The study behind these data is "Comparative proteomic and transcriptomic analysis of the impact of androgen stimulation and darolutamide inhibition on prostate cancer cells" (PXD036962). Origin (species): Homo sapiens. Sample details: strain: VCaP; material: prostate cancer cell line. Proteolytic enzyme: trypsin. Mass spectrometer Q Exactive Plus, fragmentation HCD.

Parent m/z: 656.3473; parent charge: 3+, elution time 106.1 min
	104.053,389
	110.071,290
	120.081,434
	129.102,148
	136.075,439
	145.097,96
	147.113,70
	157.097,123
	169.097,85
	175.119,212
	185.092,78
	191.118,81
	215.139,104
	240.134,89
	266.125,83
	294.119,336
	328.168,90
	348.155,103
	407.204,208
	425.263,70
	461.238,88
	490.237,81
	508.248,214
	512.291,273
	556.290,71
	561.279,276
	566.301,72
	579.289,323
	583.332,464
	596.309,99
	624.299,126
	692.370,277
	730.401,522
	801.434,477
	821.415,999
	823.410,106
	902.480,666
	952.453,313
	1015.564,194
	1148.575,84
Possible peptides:
1. (fo)-GAHLTALEMLTAFASHIR: 0.85
2. something else: 0.15
Formula: C87H139N25O25S
Error: +5.4 ppm
Cleavages seen: 14 of 17
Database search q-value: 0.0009
Neutral mass: 1966.020 Da
Peak annotations:
m/z 104.053: immonium M
m/z 110.071: immonium H
m/z 120.081: immonium F
m/z 175.119: y1
m/z 215.139: internal LT
m/z 266.125: a3
m/z 294.119: b3
m/z 407.204: b4
m/z 425.263: y3
m/z 490.237: b5-H2O
m/z 508.248: b5
m/z 512.291: y4
m/z 561.279: b6-H2O
m/z 566.301: y5-NH3
m/z 579.289: b6
m/z 583.332: y5
m/z 692.370: b7
m/z 730.401: y6
m/z 801.434: y7
m/z 821.415: b8
m/z 902.480: y8
m/z 952.453: b9
m/z 1015.564: y9
m/z 1148.575: b11-H2O